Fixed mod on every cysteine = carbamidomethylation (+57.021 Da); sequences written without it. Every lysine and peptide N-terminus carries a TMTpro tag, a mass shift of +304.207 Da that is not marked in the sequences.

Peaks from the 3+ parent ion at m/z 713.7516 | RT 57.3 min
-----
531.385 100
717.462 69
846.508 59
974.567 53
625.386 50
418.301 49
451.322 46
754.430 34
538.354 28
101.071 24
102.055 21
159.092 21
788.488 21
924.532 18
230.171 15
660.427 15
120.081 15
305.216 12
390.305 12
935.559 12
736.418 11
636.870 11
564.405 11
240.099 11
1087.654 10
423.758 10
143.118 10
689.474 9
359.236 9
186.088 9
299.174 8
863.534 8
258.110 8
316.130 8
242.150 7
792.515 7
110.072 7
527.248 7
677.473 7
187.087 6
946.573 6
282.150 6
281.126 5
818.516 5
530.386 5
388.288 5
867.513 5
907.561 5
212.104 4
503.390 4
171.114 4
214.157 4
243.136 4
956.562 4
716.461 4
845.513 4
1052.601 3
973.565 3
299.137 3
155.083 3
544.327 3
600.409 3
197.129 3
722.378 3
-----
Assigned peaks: immonium Q 101.071, immonium E 102.055, internal GL-CO 143.118, immonium W 159.092, internal GL 171.114, internal QG 186.088, internal QL-CO 214.157, internal EQ-H2O 240.099, internal QL 242.150, internal LE 243.136, internal EQ 258.110, internal LQG 299.174, tag ion 305.216, internal WE 316.130, a1 390.305, b1 418.301, y1 451.322, a2 503.390, b2 531.385, y2 538.354, y3 625.386, a3 689.474, b3 717.462, y4-H2O 736.418, y4 754.430, a4 818.516, b4 846.508, y5 867.513, y6 924.532, a5 946.573, b5-H2O 956.562, b5 974.567, y7 1052.601, b6 1087.654
Best hit: LLWEQLQGLESSK (confident)
Mods: only the fixed ones; Chemical formula: C85[13C]14H161N19[15N]4O28; Calculated mass: 2138.2233 Da; Precursor error: +4.5 ppm; Intensity explained: 77%; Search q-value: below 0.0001; Protein match: GRIP1-associated protein 1 (Gripap1, Q8VD04); Location: 201-213; Species: Mus musculus; Precursor neutral mass: 2138.233 Da

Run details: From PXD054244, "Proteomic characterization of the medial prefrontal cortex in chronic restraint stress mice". Sample source (organism): Mus musculus. Experimental condition: material: medial prefrontal cortex. Proteins were proteolysed with trypsin. Data acquired on Orbitrap Fusion Lumos.